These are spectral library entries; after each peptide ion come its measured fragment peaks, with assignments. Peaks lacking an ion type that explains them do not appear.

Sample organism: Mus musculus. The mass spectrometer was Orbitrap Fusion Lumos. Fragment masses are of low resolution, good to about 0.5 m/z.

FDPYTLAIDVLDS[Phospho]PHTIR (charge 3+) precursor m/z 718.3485
120.23  335 F immonium
136.05  1000 Y immonium
157.08  564 y1-H2O
175.10  583 y1
235.08  612 a2
263.22  426 b2
389.13  375 y3
449.27  375 y11^3
453.17  352 y7^2
505.32  340 b4-H2O
526.26  343 y4
623.21  616 y5
624.37  681 b5
807.44  941 y7-H3PO4
920.56  587 y8-H3PO4
ID confidence: 0.99

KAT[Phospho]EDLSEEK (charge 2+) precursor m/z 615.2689
129.10  1000 y1-H2O
147.16  798 y1
183.10  544 b2-NH3
258.14  354 y2-H2O
276.16  411 y2
381.16  176 b3
387.21  238 y3-H2O
405.13  161 y3
492.31  251 y4
510.18  326 b4
566.64  458 precursor-H3PO4^2
605.30  379 y5
720.23  169 y6 or b6-H2O
1003.45  190 y9-H3PO4
ID confidence: 0.99

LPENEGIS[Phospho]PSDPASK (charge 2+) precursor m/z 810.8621
129.18  415 y1-H2O
147.10  303 y1
183.16  221 a2
234.09  299 y2
305.15  198 y3
340.18  166 b3
384.20  229 y4-H2O
402.24  1000 y4
403.15  232 y4 13C
454.35  155 b4
517.32  217 y5
701.36  368 y7
753.51  193 b7
761.80  445 precursor-H3PO4^2
903.38  240 b8-NH3
904.33  174 b8-NH3 13C
940.53  233 y10-H3PO4
1183.62  165 y12-H3PO4
ID confidence: 0.99